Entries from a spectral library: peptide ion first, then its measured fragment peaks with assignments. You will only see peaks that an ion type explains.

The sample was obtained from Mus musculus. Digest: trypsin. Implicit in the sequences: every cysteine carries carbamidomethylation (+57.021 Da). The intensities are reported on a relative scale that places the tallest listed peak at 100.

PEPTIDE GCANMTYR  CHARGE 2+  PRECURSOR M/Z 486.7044
133.043 : 8 [immonium C(cam)]
136.076 : 18 [immonium Y]
158.092 : 10 [y1-NH3]
175.119 : 46 [y1]
190.064 : 14 [a2]
218.059 : 34 [b2]
321.155 : 8 [y2-NH3]
338.182 : 13 [y2]
439.233 : 22 [y3]
570.268 : 30 [y4]
667.286 : 7 [y5-NH3]
684.313 : 47 [y5]
738.325 : 7 [y6-NH3]
755.349 : 100 [y6]
Chance of being right: 99%

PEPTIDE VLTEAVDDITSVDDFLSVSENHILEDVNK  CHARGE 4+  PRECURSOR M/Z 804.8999
120.081 : 100 [immonium F]
129.102 : 41 [y1-H2O]
147.113 : 24 [y1]
159.113 : 33 [internal SV-CO]
171.076 : 13 [internal TS-H2O]
185.165 : 79 [a2]
187.107 : 22 [internal SV]
189.087 : 12 [internal TS]
201.124 : 13 [internal LS]
213.160 : 54 [b2]
215.139 : 24 [internal LT]
231.061 : 20 [internal DD]
231.097 : 22 [internal TE]
243.135 : 15 [internal LE]
244.129 : 11 [y2-NH3]
261.155 : 58 [y2]
314.206 : 11 [b3]
330.128 : 24 [internal VDD]
360.228 : 27 [y3]
378.129 : 34 [internal DDF]
417.162 : 16 [internal SVDD]
475.251 : 24 [y4]
491.210 : 13 [internal DDFL]
496.277 : 16 [b5-H2O]
514.292 : 32 [b5]
604.290 : 19 [y5]
649.322 : 33 [y11++]
698.857 : 22 [y12++]
717.378 : 39 [y6]
728.380 : 11 [b7]
742.372 : 92 [y13++]
798.914 : 50 [y14++]
825.400 : 23 [b8-H2O]
830.466 : 22 [y7]
843.409 : 66 [b8]
872.448 : 20 [y15++]
872.948 : 24 [y15++ isotope]
929.958 : 20 [y16++]
956.489 : 22 [b9]
967.524 : 18 [y8]
987.476 : 58 [y17++]
1037.016 : 15 [y18++]
1080.522 : 22 [y19++]
1081.553 : 24 [y9]
1131.057 : 14 [y20++]
1131.553 : 24 [y20++ isotope]
1210.603 : 11 [y10]
1297.637 : 53 [y11]
1396.707 : 16 [y12]
1483.735 : 38 [y13]
1596.807 : 11 [y14]
Chance of being right: 99%

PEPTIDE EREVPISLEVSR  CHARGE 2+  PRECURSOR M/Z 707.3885
102.055 : 4 [a1]
112.087 : 5 [immonium R-NH3]
158.092 : 4 [y1-NH3]
175.119 : 28 [y1]
201.123 : 5 [internal IS]
245.125 : 9 [y2-NH3]
269.124 : 13 [b2-NH3]
286.151 : 7 [b2]
361.220 : 14 [y3]
387.197 : 4 [a3]
398.165 : 10 [b3-NH3]
415.195 : 7 [b3]
453.756 : 4 [b8-H2O++]
514.261 : 6 [b4]
518.282 : 4 [b9-H2O++]
527.278 : 4 [b9++]
634.347 : 4 [y11-NH3++]
642.866 : 55 [y11++]
690.368 : 10 [y6]
698.382 : 100 [precursor-H2O++]
724.391 : 4 [b6]
811.429 : 4 [b7]
900.514 : 42 [y8]
924.509 : 4 [b8]
999.586 : 8 [y9]
1053.558 : 18 [b9]
1128.632 : 14 [y10]
1239.671 : 6 [b11]
Chance of being right: 99%

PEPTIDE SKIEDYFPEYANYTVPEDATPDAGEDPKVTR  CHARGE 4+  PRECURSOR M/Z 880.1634
120.081 : 13 [immonium F]
136.076 : 49 [immonium Y]
175.119 : 11 [y1]
199.108 : 20 [b2-NH3]
216.135 : 10 [b2]
227.102 : 38 [internal PE]
300.694 : 14 [y5++]
342.129 : 43 [internal PED]
375.235 : 6 [y3]
385.171 : 6 [internal DATP]
390.166 : 9 [internal PEY]
413.166 : 29 [internal PEDA]
461.206 : 6 [internal PEYA]
486.759 : 6 [y9++]
514.214 : 32 [internal PEDAT]
566.604 : 36 [y16+++]
573.287 : 8 [b5]
575.244 : 11 [internal PEYAN]
585.213 : 13 [internal PDAGED]
592.799 : 32 [y11++]
600.382 : 100 [y5]
643.320 : 11 [y12++]
715.407 : 8 [y6]
736.352 : 22 [b6]
738.307 : 7 [internal PEYANY]
840.394 : 15 [y16-H2O++]
849.402 : 86 [y16++]
855.420 : 7 [a7]
865.409 : 6 [b7-H2O]
883.423 : 31 [b7]
901.468 : 16 [y8]
972.513 : 23 [y9]
1087.545 : 8 [y10]
1109.516 : 17 [b9]
1184.589 : 95 [y11]
1272.587 : 7 [b10]
1285.640 : 10 [y12]
1343.615 : 9 [b11]
1457.642 : 7 [b12]
Chance of being right: 99%